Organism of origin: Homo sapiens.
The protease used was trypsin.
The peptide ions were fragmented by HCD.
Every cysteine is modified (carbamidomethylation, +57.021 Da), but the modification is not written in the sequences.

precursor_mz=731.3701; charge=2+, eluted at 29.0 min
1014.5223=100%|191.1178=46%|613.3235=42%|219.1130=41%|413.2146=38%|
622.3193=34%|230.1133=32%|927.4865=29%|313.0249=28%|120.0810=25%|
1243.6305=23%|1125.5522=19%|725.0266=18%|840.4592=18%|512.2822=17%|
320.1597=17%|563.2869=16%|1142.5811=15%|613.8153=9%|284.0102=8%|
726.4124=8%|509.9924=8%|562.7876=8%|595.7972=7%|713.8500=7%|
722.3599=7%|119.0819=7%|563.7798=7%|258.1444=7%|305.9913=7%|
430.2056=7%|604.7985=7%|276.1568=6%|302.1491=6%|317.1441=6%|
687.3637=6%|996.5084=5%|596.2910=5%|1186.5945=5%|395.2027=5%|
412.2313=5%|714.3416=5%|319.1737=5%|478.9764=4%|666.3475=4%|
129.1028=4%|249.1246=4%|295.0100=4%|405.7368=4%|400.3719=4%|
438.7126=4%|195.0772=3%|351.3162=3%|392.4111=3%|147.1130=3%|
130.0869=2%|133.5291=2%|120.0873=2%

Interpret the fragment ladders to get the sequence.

The neutral mass is 1460.726 Da for the 2+ precursor at m/z 731.3701.

Take water plus a proton (19.018) as the start and read the y series from the C-terminus:
y1 147.1130: +128.0952 = K
y2 276.1568: +129.0438 = maybe E
y3 413.2146: +137.0578 = H
y4 512.2822: +99.0676 = V
y5 613.3235: +101.0413 = T
y6 726.4124: +113.0889 = L/I
y7 840.4592: +114.0468 = N
y8 927.4865: +87.0273 = S
y9 1014.5223: +87.0358 = S
y10 1142.5811: +128.0588 = Q
y11 1243.6305: +101.0494 = T
From: last y ion; to: whole peptide (MH+); difference: 218.10 = a gap that could be A + F

For the b series, read from the N-terminus and start from a proton (1.007):
b2 219.1130: +218.1057 = a gap that could be A + F
b3 320.1597: +101.0467 = T
b? 1186.5945: +866.4348 = an unassigned stretch
Difference between MH+ less water and the last b ion: 257.13 = a gap that could be A + W, or E + K

Together the steps give <218.1057>TQSSNLTVH<129.0438>K, with each open stretch written as its mass. Each L may be isoleucine.

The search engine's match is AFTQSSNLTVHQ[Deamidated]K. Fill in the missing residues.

218.1057: AF, 218.106 by calculation
129.0438: Q[Deamidated], 129.043 by calculation
Calculated mass 1460.726 Da; observed 1460.726 Da.

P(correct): 0.99
Fragment assignments: 147.11 (y1); 276.16 (y2); 413.21 (y3); 512.28 (y4); 613.32 (y5); 726.41 (y6); 840.46 (y7); 927.49 (y8); 1014.52 (y9); 1142.58 (y10); 1243.63 (y11); 622.32 (y11(2+)); 219.11 (b2); 320.16 (b3); 1186.59 (b11); 129.10 (y1-H2O); 130.09 (y1-NH3); 258.14 (y2-H2O); 395.20 (y3-H2O); 996.51 (y9-H2O); 1125.55 (y10-NH3); 562.79 (y10-H2O(2+)); 563.29 (y10-NH3(2+)); 302.15 (b3-H2O); 430.21 (b4-H2O); 191.12 (a2); 722.36 (parent-H2O(2+)); 230.11 (int. TQ); 249.12 (int. FT); 317.14 (int. TQS); 120.08 (Imm-F)